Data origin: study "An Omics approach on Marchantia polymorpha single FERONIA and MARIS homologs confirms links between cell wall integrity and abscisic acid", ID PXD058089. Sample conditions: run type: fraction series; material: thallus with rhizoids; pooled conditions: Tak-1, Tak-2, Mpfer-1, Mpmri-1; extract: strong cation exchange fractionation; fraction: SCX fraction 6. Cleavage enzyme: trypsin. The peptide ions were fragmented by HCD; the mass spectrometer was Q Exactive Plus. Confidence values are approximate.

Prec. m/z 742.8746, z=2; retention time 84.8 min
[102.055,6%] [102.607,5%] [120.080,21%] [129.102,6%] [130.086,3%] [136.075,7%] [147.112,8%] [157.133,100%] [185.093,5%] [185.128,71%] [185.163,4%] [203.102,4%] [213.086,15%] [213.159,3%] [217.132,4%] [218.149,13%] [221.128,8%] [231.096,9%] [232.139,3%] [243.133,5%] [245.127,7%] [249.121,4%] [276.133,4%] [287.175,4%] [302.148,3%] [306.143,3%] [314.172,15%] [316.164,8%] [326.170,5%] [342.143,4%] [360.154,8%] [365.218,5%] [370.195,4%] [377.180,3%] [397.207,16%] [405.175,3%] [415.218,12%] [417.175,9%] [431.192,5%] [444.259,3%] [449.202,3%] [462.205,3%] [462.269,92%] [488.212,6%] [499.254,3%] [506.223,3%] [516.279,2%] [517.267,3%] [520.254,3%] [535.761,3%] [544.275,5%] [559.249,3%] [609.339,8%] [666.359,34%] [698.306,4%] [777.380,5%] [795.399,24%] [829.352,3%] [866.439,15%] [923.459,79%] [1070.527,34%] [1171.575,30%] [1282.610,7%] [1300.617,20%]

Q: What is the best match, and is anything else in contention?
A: AIETFGAEGFPFAK - confident, 99%

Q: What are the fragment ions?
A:
ion	m/z
y1	147.112
y2	218.149
y3	365.218
y4	462.269
y5	609.339
y6	666.359
y7	795.399
y8	866.439
y9	923.459
y10	1070.527
y11	1171.575
y12	1300.617
b2	185.128
b3	314.172
b4	415.218
y1-H2O	129.102
y1-NH3	130.086
y4-H2O	444.259
y12-H2O	1282.610
b4-H2O	397.207
b5-H2O	544.275
a2	157.133
int ET-CO	203.102
int ET-H2O	213.086
int FP-CO	217.132
int TF-CO	221.128
int ET	231.096
int IE	243.133
int FP	245.127
int TF	249.121
int FGA	276.133
int GFP	302.148
int TFG	306.143
int PFA	316.164
int TFGA	377.180
int FGAE	405.175
int EGFP	431.192
imm(E)	102.055
imm(F)	120.080

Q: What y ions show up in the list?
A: y1, y2, y3, y4, y5, y6, y7, y8, y9, y10, y11 and y12.